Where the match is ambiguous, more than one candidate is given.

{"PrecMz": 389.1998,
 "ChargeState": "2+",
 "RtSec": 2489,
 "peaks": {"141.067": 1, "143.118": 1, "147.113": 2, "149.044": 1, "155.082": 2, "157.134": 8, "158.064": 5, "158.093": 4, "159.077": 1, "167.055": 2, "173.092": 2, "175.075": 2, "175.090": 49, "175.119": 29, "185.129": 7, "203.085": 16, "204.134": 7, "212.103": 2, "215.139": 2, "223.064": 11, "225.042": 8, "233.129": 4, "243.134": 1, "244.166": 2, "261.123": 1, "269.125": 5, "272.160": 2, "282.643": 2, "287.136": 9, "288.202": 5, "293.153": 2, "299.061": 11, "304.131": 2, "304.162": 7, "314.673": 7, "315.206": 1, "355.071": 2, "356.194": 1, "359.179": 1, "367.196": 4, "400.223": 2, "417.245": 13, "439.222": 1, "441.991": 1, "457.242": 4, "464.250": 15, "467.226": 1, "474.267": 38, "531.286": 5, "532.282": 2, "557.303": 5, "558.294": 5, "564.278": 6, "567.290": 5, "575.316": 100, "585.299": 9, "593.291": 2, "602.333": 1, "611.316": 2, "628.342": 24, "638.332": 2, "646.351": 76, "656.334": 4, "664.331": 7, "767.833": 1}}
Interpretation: MATGLER - very strong, 98%
Modified residues: none | Monoisotopic mass: 776.3851 Da | Intensity explained: 71% | Bond coverage: 6 of 6 | Neutral mass: 776.385 Da
Marked peaks: {"y5": 575.32, "y6": 646.35, "a2": 175.09, "y4": 474.27, "y1": 175.12, "y6-18": 628.34, "b2": 203.09, "y3": 417.25, "y2-17": 287.14, "y6-18^2+": 314.67, "y2": 304.16, "y5-18": 557.30, "y5-17": 558.29, "y4-17": 457.24, "y1-17": 158.09, "internal-TGL": 272.16, "b3": 304.13, "internal-LE-28": 215.14, "y3-17": 400.22, "internal-AT": 173.09, "internal-AT-18": 155.08, "internal-LE": 243.13, "internal-TG-18": 141.07, "internal-TG": 159.08}

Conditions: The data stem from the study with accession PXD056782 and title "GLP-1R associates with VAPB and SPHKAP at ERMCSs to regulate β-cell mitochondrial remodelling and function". Taxonomy: Rattus norvegicus. Sample conditions: material: beta cell line (insulinoma cells); extract: anti-FLAG co-immunoprecipitate, on-bead tryptic digest. Protease used: trypsin. Measured on Q Exactive (HCD).